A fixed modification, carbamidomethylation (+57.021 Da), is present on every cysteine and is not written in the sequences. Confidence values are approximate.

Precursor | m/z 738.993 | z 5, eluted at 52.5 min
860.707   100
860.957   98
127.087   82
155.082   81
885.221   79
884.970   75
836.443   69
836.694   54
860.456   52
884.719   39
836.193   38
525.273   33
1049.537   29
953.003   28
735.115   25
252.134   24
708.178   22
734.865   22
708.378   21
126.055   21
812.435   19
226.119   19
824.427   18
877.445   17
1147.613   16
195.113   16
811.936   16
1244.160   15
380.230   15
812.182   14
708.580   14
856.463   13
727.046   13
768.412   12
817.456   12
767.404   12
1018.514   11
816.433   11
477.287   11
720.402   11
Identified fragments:
ion	m/z
y8	767.40
y9	824.43
y11	1049.54
y11++	525.27
y17++	811.94
y20++	953.00
b2	155.08
b3	252.13
a2	127.09
internal PPGK	380.23
y8 13C	768.41
y17++ 13C	812.44
Putative peptide: GPPPPPGKPQGPPPQGGNKPQGPPPPGKPQGPPPQGGSK picked at isotope +1 (55%); alternatively something unlisted (45%)
Measured neutral mass: 3689.929 Da (M+1 peak)

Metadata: This one is from Homo sapiens. Sample conditions: material: stimulated saliva; extract: LysC and trypsin digest; method: nano-LC C18 reversed phase, Q Exactive HF, top12 DDA HCD. Fragmented using HCD.